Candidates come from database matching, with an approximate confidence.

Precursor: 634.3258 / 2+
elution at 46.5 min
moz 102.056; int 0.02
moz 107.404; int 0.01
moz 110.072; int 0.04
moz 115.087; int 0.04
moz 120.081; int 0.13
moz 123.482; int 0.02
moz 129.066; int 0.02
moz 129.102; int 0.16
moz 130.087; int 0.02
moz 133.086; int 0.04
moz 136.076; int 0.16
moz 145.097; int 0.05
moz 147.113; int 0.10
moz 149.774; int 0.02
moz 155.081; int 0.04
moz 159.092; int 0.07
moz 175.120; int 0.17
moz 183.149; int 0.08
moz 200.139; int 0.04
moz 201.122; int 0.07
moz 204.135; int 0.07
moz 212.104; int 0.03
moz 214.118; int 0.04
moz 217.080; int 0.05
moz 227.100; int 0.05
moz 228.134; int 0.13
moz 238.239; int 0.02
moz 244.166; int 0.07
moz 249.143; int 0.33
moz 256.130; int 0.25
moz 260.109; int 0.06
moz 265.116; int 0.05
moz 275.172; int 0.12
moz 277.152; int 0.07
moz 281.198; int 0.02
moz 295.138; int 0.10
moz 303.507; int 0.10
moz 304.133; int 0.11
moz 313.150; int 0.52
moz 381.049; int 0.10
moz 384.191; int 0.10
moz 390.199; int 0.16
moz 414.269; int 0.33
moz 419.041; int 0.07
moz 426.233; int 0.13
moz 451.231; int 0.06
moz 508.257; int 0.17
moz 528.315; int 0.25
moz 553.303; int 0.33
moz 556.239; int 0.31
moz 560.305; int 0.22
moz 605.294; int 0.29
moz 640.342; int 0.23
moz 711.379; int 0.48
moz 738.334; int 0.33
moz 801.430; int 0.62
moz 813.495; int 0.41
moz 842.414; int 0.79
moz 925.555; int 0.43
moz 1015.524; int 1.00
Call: [Formyl]-NIGIMAHIDAGK, high
Modifications: formylation on the N-terminus
Precursor error: -1.6 ppm
Cleavages seen: 9 of 11
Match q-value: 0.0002
Species: Chlamydomonas reinhardtii
Observed mass: 1266.637 Da
Stretches of unproven order: N1-I2, H7-I8
Interpreted peaks:
- y1 +K, 147.113
- y2 +G, 204.135
- y3 +A, 275.172
- y4 +D, 390.199
- y6 +HI, 640.342
- y7 +A, 711.379
- y8 +M, 842.414
- b2 +[Formyl]-NI, 256.130
- b3 +G, 313.150
- b4 +I, 426.233
- y1-H2O, 129.102
- y1-NH3, 130.087
- b3-H2O, 295.138
- a2, 228.134
- imm(H), 110.072

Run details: The sample originates from Chlamydomonas reinhardtii. Conditions of this sample: material: cells, membrane-enriched pellet; treatment: UV-B; time: 16 h; medium: High Salt Medium. Protease used: trypsin. Source instrument: Q Exactive HF.